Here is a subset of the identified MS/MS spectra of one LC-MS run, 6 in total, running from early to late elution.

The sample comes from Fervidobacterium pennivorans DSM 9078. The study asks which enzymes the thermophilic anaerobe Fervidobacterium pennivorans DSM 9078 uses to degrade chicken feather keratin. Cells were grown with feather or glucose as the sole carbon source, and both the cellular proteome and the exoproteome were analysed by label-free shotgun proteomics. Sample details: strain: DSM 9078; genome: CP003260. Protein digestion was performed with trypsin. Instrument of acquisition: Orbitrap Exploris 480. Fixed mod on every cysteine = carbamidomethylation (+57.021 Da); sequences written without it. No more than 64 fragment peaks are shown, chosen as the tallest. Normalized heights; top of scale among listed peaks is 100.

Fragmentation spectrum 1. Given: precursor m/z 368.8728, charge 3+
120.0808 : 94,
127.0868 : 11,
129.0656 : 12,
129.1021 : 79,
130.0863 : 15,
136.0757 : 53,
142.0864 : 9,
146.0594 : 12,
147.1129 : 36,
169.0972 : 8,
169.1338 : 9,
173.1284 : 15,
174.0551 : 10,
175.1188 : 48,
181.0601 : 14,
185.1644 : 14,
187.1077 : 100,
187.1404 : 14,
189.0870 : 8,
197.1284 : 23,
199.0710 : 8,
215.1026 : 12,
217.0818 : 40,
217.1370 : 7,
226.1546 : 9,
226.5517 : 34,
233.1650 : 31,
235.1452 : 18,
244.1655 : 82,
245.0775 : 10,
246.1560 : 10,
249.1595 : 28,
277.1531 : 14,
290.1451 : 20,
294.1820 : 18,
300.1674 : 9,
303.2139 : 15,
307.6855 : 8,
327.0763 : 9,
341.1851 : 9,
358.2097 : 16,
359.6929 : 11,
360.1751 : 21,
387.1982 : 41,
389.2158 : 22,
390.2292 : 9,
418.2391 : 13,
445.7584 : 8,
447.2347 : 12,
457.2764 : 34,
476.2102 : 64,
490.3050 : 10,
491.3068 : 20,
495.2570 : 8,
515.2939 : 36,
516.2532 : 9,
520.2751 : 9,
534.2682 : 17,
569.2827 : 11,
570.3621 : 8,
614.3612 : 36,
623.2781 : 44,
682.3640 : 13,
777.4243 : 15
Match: DVIYVKPDR [very high, 99%]
Share of listed intensity explained: 27%
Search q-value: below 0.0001
Labelled peaks:
120.0808 : 94 = n/a,
127.0868 : 11 = n/a,
129.0656 : 12 = n/a,
129.1021 : 79 = n/a,
130.0863 : 15 = n/a,
136.0757 : 53 = imm Y,
142.0864 : 9 = n/a,
146.0594 : 12 = n/a,
147.1129 : 36 = n/a,
169.0972 : 8 = n/a,
169.1338 : 9 = n/a,
173.1284 : 15 = n/a,
174.0551 : 10 = n/a,
175.1188 : 48 = y1,
181.0601 : 14 = n/a,
185.1644 : 14 = n/a,
187.1077 : 100 = a2,
187.1404 : 14 = n/a,
189.0870 : 8 = n/a,
197.1284 : 23 = n/a,
199.0710 : 8 = n/a,
215.1026 : 12 = b2,
217.0818 : 40 = n/a,
217.1370 : 7 = n/a,
226.1546 : 9 = n/a,
226.5517 : 34 = n/a,
233.1650 : 31 = n/a,
235.1452 : 18 = n/a,
244.1655 : 82 = n/a,
245.0775 : 10 = n/a,
246.1560 : 10 = n/a,
249.1595 : 28 = n/a,
277.1531 : 14 = n/a,
290.1451 : 20 = y2,
294.1820 : 18 = n/a,
300.1674 : 9 = n/a,
303.2139 : 15 = n/a,
307.6855 : 8 = y5^2,
327.0763 : 9 = n/a,
341.1851 : 9 = n/a,
358.2097 : 16 = n/a,
359.6929 : 11 = n/a,
360.1751 : 21 = n/a,
387.1982 : 41 = y3,
389.2158 : 22 = y6^2,
390.2292 : 9 = n/a,
418.2391 : 13 = n/a,
445.7584 : 8 = y7^2,
447.2347 : 12 = n/a,
457.2764 : 34 = n/a,
476.2102 : 64 = n/a,
490.3050 : 10 = n/a,
491.3068 : 20 = n/a,
495.2570 : 8 = n/a,
515.2939 : 36 = y4,
516.2532 : 9 = n/a,
520.2751 : 9 = n/a,
534.2682 : 17 = n/a,
569.2827 : 11 = n/a,
570.3621 : 8 = n/a,
614.3612 : 36 = y5,
623.2781 : 44 = n/a,
682.3640 : 13 = n/a,
777.4243 : 15 = y6

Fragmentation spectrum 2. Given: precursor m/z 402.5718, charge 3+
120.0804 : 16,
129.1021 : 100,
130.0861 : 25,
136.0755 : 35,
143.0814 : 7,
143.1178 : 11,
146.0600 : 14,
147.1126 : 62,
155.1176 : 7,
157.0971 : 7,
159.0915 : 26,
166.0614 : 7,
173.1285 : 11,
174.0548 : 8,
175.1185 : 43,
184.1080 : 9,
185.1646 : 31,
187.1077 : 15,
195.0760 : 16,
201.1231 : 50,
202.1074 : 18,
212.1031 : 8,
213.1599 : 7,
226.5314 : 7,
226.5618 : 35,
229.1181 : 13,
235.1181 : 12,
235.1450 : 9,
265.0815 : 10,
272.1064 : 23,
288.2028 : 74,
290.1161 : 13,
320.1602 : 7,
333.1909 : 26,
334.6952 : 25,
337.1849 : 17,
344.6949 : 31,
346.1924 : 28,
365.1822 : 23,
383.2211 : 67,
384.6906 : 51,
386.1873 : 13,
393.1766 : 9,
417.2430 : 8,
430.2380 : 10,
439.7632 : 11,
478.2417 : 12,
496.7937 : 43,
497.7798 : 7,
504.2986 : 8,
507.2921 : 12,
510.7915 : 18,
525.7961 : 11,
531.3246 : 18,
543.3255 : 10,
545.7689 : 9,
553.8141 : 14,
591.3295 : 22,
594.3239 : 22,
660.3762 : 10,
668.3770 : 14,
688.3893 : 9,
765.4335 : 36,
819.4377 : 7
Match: VLDLPHKDLR [very high, 99%]
Share of listed intensity explained: 27%
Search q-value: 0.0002
Labelled peaks:
120.0804 : 16 = n/a,
129.1021 : 100 = n/a,
130.0861 : 25 = n/a,
136.0755 : 35 = n/a,
143.0814 : 7 = n/a,
143.1178 : 11 = n/a,
146.0600 : 14 = n/a,
147.1126 : 62 = n/a,
155.1176 : 7 = n/a,
157.0971 : 7 = n/a,
159.0915 : 26 = n/a,
166.0614 : 7 = n/a,
173.1285 : 11 = n/a,
174.0548 : 8 = n/a,
175.1185 : 43 = y1,
184.1080 : 9 = n/a,
185.1646 : 31 = a2,
187.1077 : 15 = n/a,
195.0760 : 16 = n/a,
201.1231 : 50 = n/a,
202.1074 : 18 = n/a,
212.1031 : 8 = n/a,
213.1599 : 7 = b2,
226.5314 : 7 = n/a,
226.5618 : 35 = n/a,
229.1181 : 13 = n/a,
235.1181 : 12 = n/a,
235.1450 : 9 = n/a,
265.0815 : 10 = n/a,
272.1064 : 23 = n/a,
288.2028 : 74 = y2,
290.1161 : 13 = n/a,
320.1602 : 7 = n/a,
333.1909 : 26 = n/a,
334.6952 : 25 = y5^2,
337.1849 : 17 = n/a,
344.6949 : 31 = n/a,
346.1924 : 28 = n/a,
365.1822 : 23 = n/a,
383.2211 : 67 = y6^2,
384.6906 : 51 = n/a,
386.1873 : 13 = n/a,
393.1766 : 9 = n/a,
417.2430 : 8 = n/a,
430.2380 : 10 = n/a,
439.7632 : 11 = y7^2,
478.2417 : 12 = internal PHKD,
496.7937 : 43 = n/a,
497.7798 : 7 = n/a,
504.2986 : 8 = n/a,
507.2921 : 12 = b9-H2O^2,
510.7915 : 18 = n/a,
525.7961 : 11 = n/a,
531.3246 : 18 = y4,
543.3255 : 10 = n/a,
545.7689 : 9 = n/a,
553.8141 : 14 = y9^2,
591.3295 : 22 = n/a,
594.3239 : 22 = n/a,
660.3762 : 10 = n/a,
668.3770 : 14 = y5,
688.3893 : 9 = n/a,
765.4335 : 36 = y6,
819.4377 : 7 = n/a

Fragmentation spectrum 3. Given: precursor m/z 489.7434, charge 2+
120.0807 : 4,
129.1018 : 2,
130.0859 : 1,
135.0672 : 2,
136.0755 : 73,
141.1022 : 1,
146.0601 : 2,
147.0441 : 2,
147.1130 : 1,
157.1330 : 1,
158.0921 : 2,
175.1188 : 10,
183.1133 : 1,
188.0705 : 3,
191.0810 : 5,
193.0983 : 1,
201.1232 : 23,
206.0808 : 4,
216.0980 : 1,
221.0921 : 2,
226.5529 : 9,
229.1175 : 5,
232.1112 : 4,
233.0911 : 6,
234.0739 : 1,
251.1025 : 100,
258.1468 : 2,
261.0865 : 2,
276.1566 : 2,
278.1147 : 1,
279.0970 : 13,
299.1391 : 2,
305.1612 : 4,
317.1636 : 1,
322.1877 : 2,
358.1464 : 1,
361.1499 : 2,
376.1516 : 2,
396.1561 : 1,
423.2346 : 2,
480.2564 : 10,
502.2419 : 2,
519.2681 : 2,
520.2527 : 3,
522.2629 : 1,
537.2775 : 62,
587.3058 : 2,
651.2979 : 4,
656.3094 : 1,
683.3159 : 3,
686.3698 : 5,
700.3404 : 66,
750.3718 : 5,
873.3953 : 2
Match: DLVEM[Oxidation]VEK [high, 90%]
Share of listed intensity explained: 12%
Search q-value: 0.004
Labelled peaks:
120.0807 : 4 = n/a,
129.1018 : 2 = y1-H2O,
130.0859 : 1 = y1-NH3,
135.0672 : 2 = n/a,
136.0755 : 73 = n/a,
141.1022 : 1 = n/a,
146.0601 : 2 = n/a,
147.0441 : 2 = n/a,
147.1130 : 1 = y1,
157.1330 : 1 = n/a,
158.0921 : 2 = n/a,
175.1188 : 10 = n/a,
183.1133 : 1 = n/a,
188.0705 : 3 = n/a,
191.0810 : 5 = n/a,
193.0983 : 1 = n/a,
201.1232 : 23 = a2,
206.0808 : 4 = n/a,
216.0980 : 1 = n/a,
221.0921 : 2 = n/a,
226.5529 : 9 = n/a,
229.1175 : 5 = b2,
232.1112 : 4 = n/a,
233.0911 : 6 = n/a,
234.0739 : 1 = n/a,
251.1025 : 100 = n/a,
258.1468 : 2 = y2-H2O,
261.0865 : 2 = n/a,
276.1566 : 2 = y2,
278.1147 : 1 = n/a,
279.0970 : 13 = n/a,
299.1391 : 2 = n/a,
305.1612 : 4 = n/a,
317.1636 : 1 = n/a,
322.1877 : 2 = n/a,
358.1464 : 1 = n/a,
361.1499 : 2 = n/a,
376.1516 : 2 = n/a,
396.1561 : 1 = n/a,
423.2346 : 2 = n/a,
480.2564 : 10 = n/a,
502.2419 : 2 = n/a,
519.2681 : 2 = n/a,
520.2527 : 3 = n/a,
522.2629 : 1 = y4,
537.2775 : 62 = n/a,
587.3058 : 2 = y5-CH4SO,
651.2979 : 4 = y5,
656.3094 : 1 = n/a,
683.3159 : 3 = n/a,
686.3698 : 5 = y6-CH4SO,
700.3404 : 66 = n/a,
750.3718 : 5 = y6,
873.3953 : 2 = n/a

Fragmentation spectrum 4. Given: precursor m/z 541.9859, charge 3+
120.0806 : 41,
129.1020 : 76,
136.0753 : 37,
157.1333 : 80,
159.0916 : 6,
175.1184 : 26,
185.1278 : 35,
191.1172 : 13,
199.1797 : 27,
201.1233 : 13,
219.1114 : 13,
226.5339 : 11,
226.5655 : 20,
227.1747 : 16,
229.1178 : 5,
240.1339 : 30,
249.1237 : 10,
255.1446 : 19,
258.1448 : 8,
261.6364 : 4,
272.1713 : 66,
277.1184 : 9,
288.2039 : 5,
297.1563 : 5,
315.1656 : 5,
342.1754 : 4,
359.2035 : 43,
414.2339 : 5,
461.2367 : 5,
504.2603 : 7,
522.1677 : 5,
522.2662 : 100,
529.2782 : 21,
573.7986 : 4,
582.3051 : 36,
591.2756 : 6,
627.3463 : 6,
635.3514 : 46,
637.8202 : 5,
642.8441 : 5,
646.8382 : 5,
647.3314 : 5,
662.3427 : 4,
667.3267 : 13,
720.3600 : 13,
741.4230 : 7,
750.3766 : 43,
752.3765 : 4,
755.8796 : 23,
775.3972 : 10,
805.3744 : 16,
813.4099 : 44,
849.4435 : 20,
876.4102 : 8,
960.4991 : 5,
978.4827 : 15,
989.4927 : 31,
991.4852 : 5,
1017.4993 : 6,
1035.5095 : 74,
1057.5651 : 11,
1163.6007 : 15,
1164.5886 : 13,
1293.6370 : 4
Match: IIILNPDNSVKEIR [high, 90%]
Share of listed intensity explained: 9%
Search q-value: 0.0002
Labelled peaks:
120.0806 : 41 = n/a,
129.1020 : 76 = n/a,
136.0753 : 37 = n/a,
157.1333 : 80 = n/a,
159.0916 : 6 = n/a,
175.1184 : 26 = y1,
185.1278 : 35 = n/a,
191.1172 : 13 = n/a,
199.1797 : 27 = a2,
201.1233 : 13 = n/a,
219.1114 : 13 = n/a,
226.5339 : 11 = n/a,
226.5655 : 20 = n/a,
227.1747 : 16 = b2,
229.1178 : 5 = n/a,
240.1339 : 30 = n/a,
249.1237 : 10 = n/a,
255.1446 : 19 = n/a,
258.1448 : 8 = n/a,
261.6364 : 4 = n/a,
272.1713 : 66 = n/a,
277.1184 : 9 = n/a,
288.2039 : 5 = y2,
297.1563 : 5 = n/a,
315.1656 : 5 = n/a,
342.1754 : 4 = n/a,
359.2035 : 43 = n/a,
414.2339 : 5 = y7-H2O^2,
461.2367 : 5 = n/a,
504.2603 : 7 = n/a,
522.1677 : 5 = n/a,
522.2662 : 100 = n/a,
529.2782 : 21 = y9^2,
573.7986 : 4 = n/a,
582.3051 : 36 = n/a,
591.2756 : 6 = n/a,
627.3463 : 6 = n/a,
635.3514 : 46 = n/a,
637.8202 : 5 = n/a,
642.8441 : 5 = y11^2,
646.8382 : 5 = n/a,
647.3314 : 5 = n/a,
662.3427 : 4 = n/a,
667.3267 : 13 = n/a,
720.3600 : 13 = n/a,
741.4230 : 7 = n/a,
750.3766 : 43 = n/a,
752.3765 : 4 = n/a,
755.8796 : 23 = n/a,
775.3972 : 10 = n/a,
805.3744 : 16 = n/a,
813.4099 : 44 = n/a,
849.4435 : 20 = n/a,
876.4102 : 8 = n/a,
960.4991 : 5 = y8,
978.4827 : 15 = n/a,
989.4927 : 31 = n/a,
991.4852 : 5 = n/a,
1017.4993 : 6 = n/a,
1035.5095 : 74 = n/a,
1057.5651 : 11 = y9,
1163.6007 : 15 = n/a,
1164.5886 : 13 = n/a,
1293.6370 : 4 = n/a
Looks chimeric with: LAFEKGEVDIYSPR/3 at m/z 541.95, with b2 185.13, y2 272.17, y3 359.20, b4 461.24, y4 522.27, y5 635.35, y6 750.38, b7 775.40, y7 849.44, y8 978.48, b9 989.49, y9 1035.51, y10 1163.60

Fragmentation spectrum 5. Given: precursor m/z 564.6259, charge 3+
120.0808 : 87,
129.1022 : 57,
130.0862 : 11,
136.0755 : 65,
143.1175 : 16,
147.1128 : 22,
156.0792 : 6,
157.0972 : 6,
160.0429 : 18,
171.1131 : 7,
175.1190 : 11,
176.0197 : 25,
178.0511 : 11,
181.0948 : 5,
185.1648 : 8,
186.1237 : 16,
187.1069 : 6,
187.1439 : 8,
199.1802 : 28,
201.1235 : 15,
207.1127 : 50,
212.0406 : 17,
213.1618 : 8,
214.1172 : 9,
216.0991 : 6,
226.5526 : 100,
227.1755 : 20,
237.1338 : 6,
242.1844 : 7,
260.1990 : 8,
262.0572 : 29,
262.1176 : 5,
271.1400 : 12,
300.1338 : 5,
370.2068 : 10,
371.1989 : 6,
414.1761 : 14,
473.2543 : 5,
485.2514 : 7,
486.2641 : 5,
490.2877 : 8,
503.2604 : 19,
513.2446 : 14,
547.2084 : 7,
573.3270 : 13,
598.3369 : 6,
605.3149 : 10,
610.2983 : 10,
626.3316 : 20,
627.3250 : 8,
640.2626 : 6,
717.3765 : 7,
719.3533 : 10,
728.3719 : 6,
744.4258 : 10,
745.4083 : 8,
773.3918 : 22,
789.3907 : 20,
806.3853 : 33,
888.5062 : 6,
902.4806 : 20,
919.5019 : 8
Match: FEHVLFLSNDTEIK [very high, 99%]
Share of listed intensity explained: 34%
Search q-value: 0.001
Labelled peaks:
120.0808 : 87 = imm F,
129.1022 : 57 = y1-H2O,
130.0862 : 11 = y1-NH3,
136.0755 : 65 = n/a,
143.1175 : 16 = n/a,
147.1128 : 22 = y1,
156.0792 : 6 = n/a,
157.0972 : 6 = n/a,
160.0429 : 18 = n/a,
171.1131 : 7 = n/a,
175.1190 : 11 = n/a,
176.0197 : 25 = n/a,
178.0511 : 11 = n/a,
181.0948 : 5 = n/a,
185.1648 : 8 = n/a,
186.1237 : 16 = n/a,
187.1069 : 6 = n/a,
187.1439 : 8 = n/a,
199.1802 : 28 = n/a,
201.1235 : 15 = n/a,
207.1127 : 50 = n/a,
212.0406 : 17 = n/a,
213.1618 : 8 = n/a,
214.1172 : 9 = n/a,
216.0991 : 6 = n/a,
226.5526 : 100 = n/a,
227.1755 : 20 = n/a,
237.1338 : 6 = y4-NH3^2,
242.1844 : 7 = y2-H2O,
260.1990 : 8 = y2,
262.0572 : 29 = n/a,
262.1176 : 5 = n/a,
271.1400 : 12 = n/a,
300.1338 : 5 = n/a,
370.2068 : 10 = n/a,
371.1989 : 6 = n/a,
414.1761 : 14 = b3,
473.2543 : 5 = y4-NH3,
485.2514 : 7 = a4,
486.2641 : 5 = n/a,
490.2877 : 8 = y4,
503.2604 : 19 = n/a,
513.2446 : 14 = b4,
547.2084 : 7 = n/a,
573.3270 : 13 = n/a,
598.3369 : 6 = a5,
605.3149 : 10 = y5,
610.2983 : 10 = n/a,
626.3316 : 20 = b5,
627.3250 : 8 = n/a,
640.2626 : 6 = n/a,
717.3765 : 7 = n/a,
719.3533 : 10 = y6,
728.3719 : 6 = n/a,
744.4258 : 10 = n/a,
745.4083 : 8 = n/a,
773.3918 : 22 = b6,
789.3907 : 20 = n/a,
806.3853 : 33 = y7,
888.5062 : 6 = n/a,
902.4806 : 20 = n/a,
919.5019 : 8 = n/a

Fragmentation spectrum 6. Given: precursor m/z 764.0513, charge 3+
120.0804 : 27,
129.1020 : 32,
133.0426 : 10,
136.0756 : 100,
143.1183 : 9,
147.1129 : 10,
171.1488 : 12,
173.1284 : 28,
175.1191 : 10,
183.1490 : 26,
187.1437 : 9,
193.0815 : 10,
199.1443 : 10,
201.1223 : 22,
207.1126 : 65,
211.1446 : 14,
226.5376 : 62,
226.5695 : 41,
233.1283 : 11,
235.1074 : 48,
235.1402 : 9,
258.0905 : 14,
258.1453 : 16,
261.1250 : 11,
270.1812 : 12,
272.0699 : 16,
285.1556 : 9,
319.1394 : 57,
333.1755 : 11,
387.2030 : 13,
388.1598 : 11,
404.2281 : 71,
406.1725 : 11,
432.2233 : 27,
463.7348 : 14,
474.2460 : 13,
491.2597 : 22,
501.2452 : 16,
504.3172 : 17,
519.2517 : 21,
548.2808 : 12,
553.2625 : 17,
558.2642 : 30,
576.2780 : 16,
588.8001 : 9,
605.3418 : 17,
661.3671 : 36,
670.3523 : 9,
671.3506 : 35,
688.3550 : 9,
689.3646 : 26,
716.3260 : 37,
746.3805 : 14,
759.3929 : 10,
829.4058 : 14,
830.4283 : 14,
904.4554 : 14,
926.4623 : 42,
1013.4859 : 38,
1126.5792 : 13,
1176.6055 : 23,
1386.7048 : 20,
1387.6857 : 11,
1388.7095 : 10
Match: YAAGADLKNPYLSPIYGDFSK [high, 90%]
Share of listed intensity explained: 35%
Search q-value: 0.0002
Labelled peaks:
120.0804 : 27 = imm F,
129.1020 : 32 = y1-H2O,
133.0426 : 10 = n/a,
136.0756 : 100 = imm Y,
143.1183 : 9 = n/a,
147.1129 : 10 = y1,
171.1488 : 12 = n/a,
173.1284 : 28 = n/a,
175.1191 : 10 = n/a,
183.1490 : 26 = n/a,
187.1437 : 9 = n/a,
193.0815 : 10 = n/a,
199.1443 : 10 = n/a,
201.1223 : 22 = n/a,
207.1126 : 65 = a2,
211.1446 : 14 = n/a,
226.5376 : 62 = n/a,
226.5695 : 41 = n/a,
233.1283 : 11 = n/a,
235.1074 : 48 = b2,
235.1402 : 9 = n/a,
258.0905 : 14 = n/a,
258.1453 : 16 = n/a,
261.1250 : 11 = n/a,
270.1812 : 12 = n/a,
272.0699 : 16 = n/a,
285.1556 : 9 = n/a,
319.1394 : 57 = n/a,
333.1755 : 11 = n/a,
387.2030 : 13 = n/a,
388.1598 : 11 = n/a,
404.2281 : 71 = n/a,
406.1725 : 11 = n/a,
432.2233 : 27 = n/a,
463.7348 : 14 = y8^2,
474.2460 : 13 = n/a,
491.2597 : 22 = n/a,
501.2452 : 16 = n/a,
504.3172 : 17 = n/a,
519.2517 : 21 = n/a,
548.2808 : 12 = n/a,
553.2625 : 17 = y5,
558.2642 : 30 = n/a,
576.2780 : 16 = n/a,
588.8001 : 9 = n/a,
605.3418 : 17 = n/a,
661.3671 : 36 = n/a,
670.3523 : 9 = n/a,
671.3506 : 35 = n/a,
688.3550 : 9 = n/a,
689.3646 : 26 = n/a,
716.3260 : 37 = y6,
746.3805 : 14 = n/a,
759.3929 : 10 = n/a,
829.4058 : 14 = y7,
830.4283 : 14 = n/a,
904.4554 : 14 = b9,
926.4623 : 42 = y8,
1013.4859 : 38 = y9,
1126.5792 : 13 = y10,
1176.6055 : 23 = n/a,
1386.7048 : 20 = y12,
1387.6857 : 11 = n/a,
1388.7095 : 10 = n/a